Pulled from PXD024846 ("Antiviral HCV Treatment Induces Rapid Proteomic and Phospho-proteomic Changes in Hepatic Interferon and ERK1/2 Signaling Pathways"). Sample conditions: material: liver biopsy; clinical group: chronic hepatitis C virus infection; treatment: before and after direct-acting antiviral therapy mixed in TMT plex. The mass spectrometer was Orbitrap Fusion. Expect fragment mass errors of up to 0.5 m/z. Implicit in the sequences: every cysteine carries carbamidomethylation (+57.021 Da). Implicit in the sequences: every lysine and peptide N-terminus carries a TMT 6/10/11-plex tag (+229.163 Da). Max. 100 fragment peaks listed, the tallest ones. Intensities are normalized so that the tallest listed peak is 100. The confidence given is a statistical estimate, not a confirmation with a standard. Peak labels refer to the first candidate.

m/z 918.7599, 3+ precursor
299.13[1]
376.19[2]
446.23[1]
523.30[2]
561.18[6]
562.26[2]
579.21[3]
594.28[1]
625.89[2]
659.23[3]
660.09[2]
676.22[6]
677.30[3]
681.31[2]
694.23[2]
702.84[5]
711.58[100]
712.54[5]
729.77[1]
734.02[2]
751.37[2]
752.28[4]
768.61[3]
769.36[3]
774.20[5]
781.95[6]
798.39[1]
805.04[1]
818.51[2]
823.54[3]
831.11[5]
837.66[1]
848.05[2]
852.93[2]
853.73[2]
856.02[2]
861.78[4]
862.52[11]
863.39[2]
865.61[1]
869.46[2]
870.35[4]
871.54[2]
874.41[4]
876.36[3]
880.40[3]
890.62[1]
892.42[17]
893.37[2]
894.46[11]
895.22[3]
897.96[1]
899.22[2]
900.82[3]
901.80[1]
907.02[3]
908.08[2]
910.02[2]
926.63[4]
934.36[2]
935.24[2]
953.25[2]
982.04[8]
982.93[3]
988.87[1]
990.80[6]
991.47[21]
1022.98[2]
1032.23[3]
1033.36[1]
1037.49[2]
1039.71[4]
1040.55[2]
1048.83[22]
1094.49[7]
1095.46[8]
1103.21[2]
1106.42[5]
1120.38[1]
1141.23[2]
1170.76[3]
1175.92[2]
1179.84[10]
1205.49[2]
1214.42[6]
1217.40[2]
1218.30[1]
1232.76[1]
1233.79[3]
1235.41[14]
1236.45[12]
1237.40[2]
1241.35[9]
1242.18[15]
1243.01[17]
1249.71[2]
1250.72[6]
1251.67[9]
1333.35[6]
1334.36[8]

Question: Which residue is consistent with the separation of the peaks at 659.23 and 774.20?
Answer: The match is aspartate (D): gap 114.97, residue mass 115.03.

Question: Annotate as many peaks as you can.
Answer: 376.19 -> y1 +K, 523.30 -> y2 +F, 752.28 -> y5 +ASA, 823.54 -> y6 +A, 1094.49 -> y9 +PSS, 1250.72 -> y10 +R, 625.89 -> y10++, 711.58 -> y12++ +GN, 861.78 -> y15++ +SVD, 926.63 -> y16++ +E, 991.47 -> y17++ +E, 1048.83 -> y18++ +D, 1179.84 -> y20++ +FD, 659.23 -> b3 +S(+79.97)FD, 774.20 -> b4 +D, 1333.35 -> b9, 892.42 -> y7-H2O, 982.04 -> y17-H2O++, 561.18 -> b3-H3PO4, 676.22 -> b4-H3PO4, 934.36 -> b6-H3PO4, 1235.41 -> b9-H3PO4, 781.95 -> b12-H3PO4++, 1141.23 -> b20-H3PO4++, 562.26 -> b3-H3PO4 M+1, 677.30 -> b4-H3PO4 M+1, 893.37 -> y7-H2O M+1, 1236.45 -> b9-H3PO4 M+1

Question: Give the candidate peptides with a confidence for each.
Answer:
1. S(+79.97)FDDEESVDGNRPSSAASAFK (confidence 98%)

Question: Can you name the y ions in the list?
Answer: y1, y2, y5, y6, y9, y10, y12, y15, y16, y17, y18 and y20.